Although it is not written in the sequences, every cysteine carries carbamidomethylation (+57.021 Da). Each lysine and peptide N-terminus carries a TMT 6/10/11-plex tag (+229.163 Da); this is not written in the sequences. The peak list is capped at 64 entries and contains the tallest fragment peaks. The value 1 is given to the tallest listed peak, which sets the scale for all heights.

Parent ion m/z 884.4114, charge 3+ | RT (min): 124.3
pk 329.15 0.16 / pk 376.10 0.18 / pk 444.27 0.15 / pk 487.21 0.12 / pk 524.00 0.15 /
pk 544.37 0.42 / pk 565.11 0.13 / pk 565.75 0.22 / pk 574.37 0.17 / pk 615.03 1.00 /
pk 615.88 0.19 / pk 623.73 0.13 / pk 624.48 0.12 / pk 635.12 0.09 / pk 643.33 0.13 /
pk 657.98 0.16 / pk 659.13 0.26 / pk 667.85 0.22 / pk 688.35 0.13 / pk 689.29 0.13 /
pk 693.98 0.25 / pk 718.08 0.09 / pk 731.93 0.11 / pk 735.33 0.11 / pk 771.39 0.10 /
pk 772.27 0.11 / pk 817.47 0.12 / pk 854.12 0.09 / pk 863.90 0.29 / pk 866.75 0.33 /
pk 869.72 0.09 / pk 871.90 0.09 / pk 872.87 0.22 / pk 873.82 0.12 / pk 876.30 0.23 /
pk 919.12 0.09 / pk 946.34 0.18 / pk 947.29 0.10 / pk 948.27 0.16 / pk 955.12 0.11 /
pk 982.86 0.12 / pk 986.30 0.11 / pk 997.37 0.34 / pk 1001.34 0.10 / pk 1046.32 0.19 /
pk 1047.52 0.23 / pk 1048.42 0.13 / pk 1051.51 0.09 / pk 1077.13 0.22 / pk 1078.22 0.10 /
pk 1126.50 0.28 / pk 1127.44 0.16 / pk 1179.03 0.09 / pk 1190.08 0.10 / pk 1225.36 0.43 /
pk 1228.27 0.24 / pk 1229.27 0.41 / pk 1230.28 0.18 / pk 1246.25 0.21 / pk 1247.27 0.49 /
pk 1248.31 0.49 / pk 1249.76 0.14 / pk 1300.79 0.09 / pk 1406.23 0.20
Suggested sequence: EQFIEAVTVSAGDEEEDEDGPR
Probability correct: 99%
Lower-ranked matches: nothing close
Precursor error: +1.5 ppm; Explained intensity: 11%; Bonds covered: 6 of 21; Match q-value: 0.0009; Precursor neutral mass: 2650.212 Da; Order not fixed by the main ion series: E1-Q2, F3-E5, A6-V7, T8-A11, G12-E14, E15-D19, G20-R22
Ions assigned: y3 (329.15), b2 (487.21), b5 (876.30), y8 (946.34), b7 (1046.32), y11 (1247.27)

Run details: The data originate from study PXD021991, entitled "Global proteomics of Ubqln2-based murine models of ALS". The study's record names Homo sapiens and Mus musculus. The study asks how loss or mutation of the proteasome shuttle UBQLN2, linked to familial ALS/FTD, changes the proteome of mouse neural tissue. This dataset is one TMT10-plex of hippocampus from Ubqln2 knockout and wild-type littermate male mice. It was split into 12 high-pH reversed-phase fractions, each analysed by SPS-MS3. The sample: material: hippocampus; tmt channels: Ubqln2 knockout and wild type littermates mixed; method: TMT10-plex SPS-MS3, Orbitrap Fusion; fraction: 6. Protease for the digest: trypsin. Fragmentation = CID. Fragment masses are of low resolution, good to about 0.5 m/z.